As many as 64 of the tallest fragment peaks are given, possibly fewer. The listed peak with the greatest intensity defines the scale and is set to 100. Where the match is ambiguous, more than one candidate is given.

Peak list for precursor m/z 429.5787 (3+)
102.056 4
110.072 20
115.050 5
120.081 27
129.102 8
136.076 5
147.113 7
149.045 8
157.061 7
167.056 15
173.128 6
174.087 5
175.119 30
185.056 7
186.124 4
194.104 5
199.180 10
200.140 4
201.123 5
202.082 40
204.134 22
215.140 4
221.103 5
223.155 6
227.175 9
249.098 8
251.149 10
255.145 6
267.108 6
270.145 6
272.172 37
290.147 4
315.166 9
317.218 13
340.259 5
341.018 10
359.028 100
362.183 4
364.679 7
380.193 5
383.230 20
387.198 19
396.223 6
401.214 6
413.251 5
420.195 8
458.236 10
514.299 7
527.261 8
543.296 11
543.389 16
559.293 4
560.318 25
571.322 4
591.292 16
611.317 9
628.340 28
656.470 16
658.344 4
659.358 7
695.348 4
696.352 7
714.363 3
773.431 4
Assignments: 175.119 -> y1, 272.172 -> y2, 401.214 -> y3, 514.299 -> y4, 628.340 -> y5, 186.124 -> b2, 413.251 -> b4, 560.318 -> b5, 773.431 -> b7, 255.145 -> y2-17, 611.317 -> y5-17, 396.223 -> b4-17, 543.296 -> b5-17, 102.056 -> immonium E, 120.081 -> immonium F
Call: KGLNFVNIEPR (prob. 0.99)
Calculated monoisotopic mass: 1285.7143 Da
Precursor mass error: +0.0 ppm
Share of listed intensity explained: 28%
Bonds covered: 8 of 10
Protein match: Outer membrane protein assembly factor BamA (bamA, A1B971)
Residues: 322-332
Taxon: Paracoccus denitrificans
Precursor neutral mass: 1285.714 Da
Residues the ladder does not order: K1-G2, L3-N4
Further peaks fit a co-eluting peptide: HIEFVSLAPDR [z=3] - 251.149 -> b2, 290.147 -> y2, 380.193 -> b3, 387.198 -> y3, 458.236 -> y4, 527.261 -> b4, 571.322 -> y5

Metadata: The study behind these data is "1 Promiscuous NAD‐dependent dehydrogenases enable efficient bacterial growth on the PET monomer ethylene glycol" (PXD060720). Sampled organism(s): Paracoccus denitrificans SD1. The sample: material: cells. The protease here was trypsin. Instrument: Orbitrap Exploris 480 (fragmentation by HCD).